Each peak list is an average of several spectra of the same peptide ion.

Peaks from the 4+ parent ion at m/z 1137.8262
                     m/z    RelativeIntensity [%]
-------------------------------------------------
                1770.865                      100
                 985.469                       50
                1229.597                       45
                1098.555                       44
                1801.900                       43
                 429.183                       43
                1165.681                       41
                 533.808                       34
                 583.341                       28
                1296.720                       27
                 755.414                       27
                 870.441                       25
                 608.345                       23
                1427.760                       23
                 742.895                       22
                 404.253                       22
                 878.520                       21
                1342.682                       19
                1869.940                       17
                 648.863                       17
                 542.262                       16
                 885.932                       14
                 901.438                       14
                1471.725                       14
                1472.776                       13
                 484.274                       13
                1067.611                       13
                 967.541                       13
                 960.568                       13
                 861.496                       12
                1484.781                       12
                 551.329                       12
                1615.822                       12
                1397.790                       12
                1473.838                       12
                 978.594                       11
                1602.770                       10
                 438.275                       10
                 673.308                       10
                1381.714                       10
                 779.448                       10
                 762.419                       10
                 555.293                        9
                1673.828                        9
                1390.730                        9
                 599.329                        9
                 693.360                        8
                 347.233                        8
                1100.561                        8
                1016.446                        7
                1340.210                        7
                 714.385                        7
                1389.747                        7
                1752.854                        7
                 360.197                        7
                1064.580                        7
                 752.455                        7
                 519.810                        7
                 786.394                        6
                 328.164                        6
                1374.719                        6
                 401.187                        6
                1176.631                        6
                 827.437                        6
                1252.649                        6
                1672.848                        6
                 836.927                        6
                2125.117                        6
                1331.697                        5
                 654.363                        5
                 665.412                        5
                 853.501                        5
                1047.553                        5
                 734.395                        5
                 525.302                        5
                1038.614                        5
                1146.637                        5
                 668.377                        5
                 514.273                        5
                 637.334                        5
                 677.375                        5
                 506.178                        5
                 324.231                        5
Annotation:
347.233 y3
404.253 y4
551.329 y5
608.345 y6
755.414 y7
870.441 y8
985.469 y9
1098.555 y10
1229.597 y11
1342.682 y12
1471.725 y13
1602.770 y14
1770.865 y16
885.932 y16 2+
1869.940 y17
752.455 b7
853.501 b8
967.541 b9
484.274 b9 2+
533.808 b10 2+
1165.681 b11
583.341 b11 2+
1296.720 b12
648.863 b12 2+
1427.760 b13
714.385 b13 2+
1484.781 b14
742.895 b14 2+
1615.822 b15
1672.848 b16
836.927 b16 2+
1801.900 b17
2125.117 b20
1176.631 b22 2+
1340.210 b25 2+
1389.747 b26 2+
1752.854 y16-H2O
1331.697 b25-NH3 2+
324.231 internal PLL
328.164 internal NNV
429.183 internal PAME
438.275 internal PLLN
525.302 internal PITNV
542.262 internal PAMEI
665.412 internal PLLNLN
673.308 internal PAMEIM
1673.828 b16 M+1
Proposed sequence: VTGQRPITNVVMMGMGEPLLNLNNVVPAMEIMLDDFGFGLSK
Conf.: 99%
Formula: C200H327N51O59S5
Explained intensity: 75%
Cleavages seen: 27 of 41
Protein: Dual-specificity RNA methyltransferase RlmN (rlmN, P36979)
Residues: 164-205
Protein's organism: Escherichia coli
Stretches of unproven order: V1-I7, P18-L20, N21-L22, N23-V25, P27-A28, L40-K42

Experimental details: Origin (species): Escherichia coli. MS/MS fragmentation: HCD.